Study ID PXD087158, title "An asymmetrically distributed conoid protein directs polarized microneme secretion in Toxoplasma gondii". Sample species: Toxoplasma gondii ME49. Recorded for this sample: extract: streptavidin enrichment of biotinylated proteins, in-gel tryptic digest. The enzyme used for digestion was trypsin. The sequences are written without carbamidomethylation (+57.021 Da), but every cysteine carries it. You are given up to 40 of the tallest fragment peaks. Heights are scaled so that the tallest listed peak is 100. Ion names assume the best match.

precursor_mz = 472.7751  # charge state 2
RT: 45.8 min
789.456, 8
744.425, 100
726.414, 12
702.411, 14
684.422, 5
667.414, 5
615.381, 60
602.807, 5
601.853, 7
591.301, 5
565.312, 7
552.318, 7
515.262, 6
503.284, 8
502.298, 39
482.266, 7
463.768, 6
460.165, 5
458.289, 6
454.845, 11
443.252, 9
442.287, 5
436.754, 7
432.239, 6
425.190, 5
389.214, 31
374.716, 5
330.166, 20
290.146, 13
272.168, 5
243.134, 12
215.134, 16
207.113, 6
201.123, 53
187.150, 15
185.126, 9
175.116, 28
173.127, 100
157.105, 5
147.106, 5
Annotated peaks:
- 290.146: y2
- 389.214: y3
- 502.298: y4
- 615.381: y5
- 744.425: y6
- 201.123: b2
- 330.166: b3
- 443.252: b4
- 726.414: y6-H2O
- 173.127: a2
- 463.768: p-H2O++
- 243.134: int LE
Potential peptides:
1. SLELLVDR | confident, 99%
Chemical formula: C41H73N11O14
Theoretical neutral mass: 943.5338 Da
Intensity explained: 67%
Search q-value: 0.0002
Protein: Acyl transferase domain-containing protein (TGME49_225990, S8EUJ1)
Organism: Toxoplasma gondii
Observed mass: 943.536 Da